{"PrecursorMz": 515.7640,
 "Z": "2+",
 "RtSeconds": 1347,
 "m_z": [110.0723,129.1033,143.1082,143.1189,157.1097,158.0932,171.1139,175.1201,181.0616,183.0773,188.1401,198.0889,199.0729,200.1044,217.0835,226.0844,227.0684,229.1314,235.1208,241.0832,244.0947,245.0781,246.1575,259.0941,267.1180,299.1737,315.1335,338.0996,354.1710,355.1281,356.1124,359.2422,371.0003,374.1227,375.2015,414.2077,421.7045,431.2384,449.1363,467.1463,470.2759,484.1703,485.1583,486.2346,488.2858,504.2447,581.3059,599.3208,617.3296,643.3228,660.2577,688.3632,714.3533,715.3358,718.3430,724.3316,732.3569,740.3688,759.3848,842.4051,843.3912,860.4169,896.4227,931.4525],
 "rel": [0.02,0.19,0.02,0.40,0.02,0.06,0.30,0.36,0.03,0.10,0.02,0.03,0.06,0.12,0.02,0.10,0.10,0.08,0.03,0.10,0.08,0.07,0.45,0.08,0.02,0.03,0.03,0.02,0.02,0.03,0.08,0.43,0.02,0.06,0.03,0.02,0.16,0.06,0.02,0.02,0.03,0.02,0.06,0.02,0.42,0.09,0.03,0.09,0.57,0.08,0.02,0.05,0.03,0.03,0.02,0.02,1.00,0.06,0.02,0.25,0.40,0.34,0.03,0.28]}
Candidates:
1. VAQDEEIAR (almost certain, 99%)
Modified residues: none | Precursor error: +4.2 ppm | Matched intensity: 82% | Species: Homo sapiens | Observed mass: 1029.513 Da | Order taken from the database: none
Interpreted peaks: 175.1201 y1, 246.1575 y2, 359.2422 y3, 488.2858 y4, 617.3296 y5, 732.3569 y6, 860.4169 y7, 931.4525 y8, 171.1139 b2, 299.1737 b3, 157.1097 y1-H2O, 158.0932 y1-NH3, 229.1314 y2-NH3, 470.2759 y4-H2O, 599.3208 y5-H2O, 714.3533 y6-H2O, 715.3358 y6-NH3, 842.4051 y7-H2O, 843.3912 y7-NH3, 421.7045 y7-H2O++, 143.1189 a2, 200.1044 int AQ, 217.0835 int DE-CO, 227.0684 int DE-H2O, 241.0832 int EE-H2O, 244.0947 int QD, 245.0781 int DE, 259.0941 int EE, 315.1335 int AQD, 356.1124 int DEE-H2O, 374.1227 int DEE

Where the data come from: The sample material stems from Homo sapiens. Acquired with HCD fragmentation.